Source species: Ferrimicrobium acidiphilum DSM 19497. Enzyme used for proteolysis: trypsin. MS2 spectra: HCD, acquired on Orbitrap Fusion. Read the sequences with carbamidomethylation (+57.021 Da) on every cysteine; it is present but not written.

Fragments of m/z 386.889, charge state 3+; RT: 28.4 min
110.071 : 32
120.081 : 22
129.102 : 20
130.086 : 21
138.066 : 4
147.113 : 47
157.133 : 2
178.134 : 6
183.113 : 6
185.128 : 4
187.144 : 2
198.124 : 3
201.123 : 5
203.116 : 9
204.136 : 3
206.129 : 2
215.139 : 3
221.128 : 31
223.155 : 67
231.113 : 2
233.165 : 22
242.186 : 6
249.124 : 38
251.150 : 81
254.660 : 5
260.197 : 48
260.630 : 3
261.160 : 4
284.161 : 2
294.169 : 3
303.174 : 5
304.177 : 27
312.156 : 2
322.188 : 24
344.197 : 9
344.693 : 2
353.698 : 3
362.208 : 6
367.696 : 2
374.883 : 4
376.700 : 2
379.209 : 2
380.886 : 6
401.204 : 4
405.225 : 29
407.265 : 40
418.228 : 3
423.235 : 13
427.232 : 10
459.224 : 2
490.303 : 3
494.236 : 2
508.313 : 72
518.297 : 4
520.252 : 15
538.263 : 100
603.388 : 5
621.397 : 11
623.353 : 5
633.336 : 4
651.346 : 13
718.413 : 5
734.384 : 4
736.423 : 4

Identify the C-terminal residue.
The residue is lysine (K).

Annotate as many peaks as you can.
110.071 [immonium H]; 120.081 [immonium F]; 129.102 [y1-H2O+]; 130.086 [y1-NH3+]; 147.113 [y1+]; 157.133 [internal-IA-CO]; 185.128 [internal-IA]; 187.144 [internal-LT-CO]; 203.116 [b4-H2O++]; 204.136 [y3++]; 215.139 [internal-LT]; 221.128 [internal-TF-CO]; 223.155 [a2+]; 231.113 [internal-TF-H2O]; 233.165 [internal-FI-CO]; 242.186 [y2-H2O+]; 249.124 [internal-TF]; 251.150 [b2+]; 254.660 [y4++]; 260.197 [y2+]; 260.630 [b5-H2O++]; 261.160 [internal-FI]; 304.177 [b3-H2O+]; 322.188 [b3+]; 344.197 [internal-LTF-H2O]; 362.208 [internal-LTF]; 367.696 [b7-H2O++]; 376.700 [b7++]; 380.886 [precursor-H2O+++]; 401.204 [internal-IATD]; 405.225 [b4-H2O+]; 407.265 [y3+]; 423.235 [b4+]; 490.303 [y4-H2O+]; 508.313 [y4+]; 520.252 [b5-H2O+]; 538.263 [b5+]; 603.388 [y5-H2O+]; 621.397 [y5+]; 623.353 [a6+]; 633.336 [b6-H2O+]; 651.346 [b6+]; 718.413 [y6-H2O+]; 734.384 [b7-H2O+]; 736.423 [y6+]

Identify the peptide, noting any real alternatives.
HIATDLTFIK (confident)